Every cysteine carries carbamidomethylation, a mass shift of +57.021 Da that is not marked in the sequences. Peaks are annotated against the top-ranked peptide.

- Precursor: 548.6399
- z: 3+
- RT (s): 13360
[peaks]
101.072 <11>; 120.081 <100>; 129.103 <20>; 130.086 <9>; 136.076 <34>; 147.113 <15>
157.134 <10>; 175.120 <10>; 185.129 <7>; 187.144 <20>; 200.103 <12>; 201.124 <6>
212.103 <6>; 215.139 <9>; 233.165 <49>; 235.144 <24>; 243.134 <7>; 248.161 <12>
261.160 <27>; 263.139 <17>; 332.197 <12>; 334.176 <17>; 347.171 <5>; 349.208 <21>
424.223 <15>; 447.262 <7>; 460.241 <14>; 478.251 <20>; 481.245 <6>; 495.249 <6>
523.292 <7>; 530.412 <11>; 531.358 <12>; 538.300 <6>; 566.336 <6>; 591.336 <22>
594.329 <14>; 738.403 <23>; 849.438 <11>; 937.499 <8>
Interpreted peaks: y_1 +K (147.113), y_2 +T (248.161), y_3 +T (349.208), y_4 +E (478.251), y_5 +I (591.336), y_6 +F (738.403), y_8 +AQ (937.499), b_2 +FI (261.160), b_3 +Y (424.223), b_4 +V (523.292), b_5 +A (594.329), y_1-H2O (129.103), y_1-NH3 (130.086), y_4-H2O (460.241), y_7-NH3 (849.438), a_2 (233.165), a_5 (566.336), internal-AI-CO (157.134), internal-AI (185.129), internal-AQ (200.103), internal-IE-CO (215.139), internal-YV-CO (235.144), internal-IE (243.134), internal-YV (263.139), internal-YVA (334.176), internal-AQF (347.171), internal-IYVA (447.262), Q immonium (101.072), F immonium (120.081), Y immonium (136.076)
Plausible peptides:
#1 FIYVAIAQFIETTK (0.99)
PTMs: none
Formula: C80H122N16O21
Mass error: +0.5 ppm
Matched intensity: 85%
Cleavages seen: 11 of 13
Observed mass: 1642.898 Da

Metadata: Derived from Homo sapiens. Experimental condition: material: peripheral blood mononuclear cells; treatment: inflammatory stimulation; extract: cytoplasmic protein fraction; method: Q Exactive, shotgun LC-MS/MS. Digested with trypsin. Method used for fragmentation: HCD.